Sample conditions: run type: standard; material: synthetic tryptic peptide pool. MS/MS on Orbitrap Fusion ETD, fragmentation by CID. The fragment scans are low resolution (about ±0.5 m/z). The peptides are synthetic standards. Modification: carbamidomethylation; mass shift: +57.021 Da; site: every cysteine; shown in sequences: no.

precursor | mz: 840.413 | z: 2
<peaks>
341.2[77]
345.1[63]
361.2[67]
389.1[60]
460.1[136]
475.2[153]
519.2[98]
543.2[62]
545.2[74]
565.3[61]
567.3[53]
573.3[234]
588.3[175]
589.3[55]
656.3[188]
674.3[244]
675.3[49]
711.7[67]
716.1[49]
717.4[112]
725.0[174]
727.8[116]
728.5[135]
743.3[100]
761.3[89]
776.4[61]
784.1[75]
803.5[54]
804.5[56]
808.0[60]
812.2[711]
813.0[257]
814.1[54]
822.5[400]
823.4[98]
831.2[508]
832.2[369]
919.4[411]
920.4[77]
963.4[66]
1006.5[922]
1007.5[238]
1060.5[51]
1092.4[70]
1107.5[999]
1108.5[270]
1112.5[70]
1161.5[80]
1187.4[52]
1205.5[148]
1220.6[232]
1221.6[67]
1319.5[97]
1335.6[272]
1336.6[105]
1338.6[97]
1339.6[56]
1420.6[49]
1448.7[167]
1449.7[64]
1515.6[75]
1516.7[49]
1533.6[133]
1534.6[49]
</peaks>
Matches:
1. ACLDLTSSDELNTIK, 99%
Modifications: only the fixed ones
Monoisotopic mass: 1678.8084 Da
Bond coverage: 12 of 14
Observed mass: 1678.811 Da
Stretches of unproven order: A1-C2, S8-D9
Assigned peaks:
<peaks>
341.2[77] [?]
345.1[63] [b3]
361.2[67] [y3]
389.1[60] [?]
460.1[136] [b4]
475.2[153] [y4]
519.2[98] [?]
543.2[62] [?]
545.2[74] [?]
565.3[61] [?]
567.3[53] [?]
573.3[234] [b5]
588.3[175] [y5]
589.3[55] [y5 13C]
656.3[188] [b6-H2O]
674.3[244] [b6]
675.3[49] [b6 13C]
711.7[67] [?]
716.1[49] [?]
717.4[112] [y6]
725.0[174] [y13++]
727.8[116] [?]
728.5[135] [?]
743.3[100] [b7-H2O]
761.3[89] [b7]
776.4[61] [?]
784.1[75] [?]
803.5[54] [?]
804.5[56] [?]
808.0[60] [?]
812.2[711] [?]
813.0[257] [?]
814.1[54] [?]
822.5[400] [?]
823.4[98] [?]
831.2[508] [precursor-H2O++]
832.2[369] [?]
919.4[411] [y8]
920.4[77] [y8 13C]
963.4[66] [b9]
1006.5[922] [y9]
1007.5[238] [y9 13C]
1060.5[51] [?]
1092.4[70] [b10]
1107.5[999] [y10]
1108.5[270] [y10 13C]
1112.5[70] [?]
1161.5[80] [?]
1187.4[52] [b11-H2O]
1205.5[148] [b11]
1220.6[232] [y11]
1221.6[67] [y11 13C]
1319.5[97] [b12]
1335.6[272] [y12]
1336.6[105] [y12 13C]
1338.6[97] [?]
1339.6[56] [?]
1420.6[49] [b13]
1448.7[167] [y13]
1449.7[64] [y13 13C]
1515.6[75] [b14-H2O]
1516.7[49] [?]
1533.6[133] [b14]
1534.6[49] [b14 13C]
</peaks>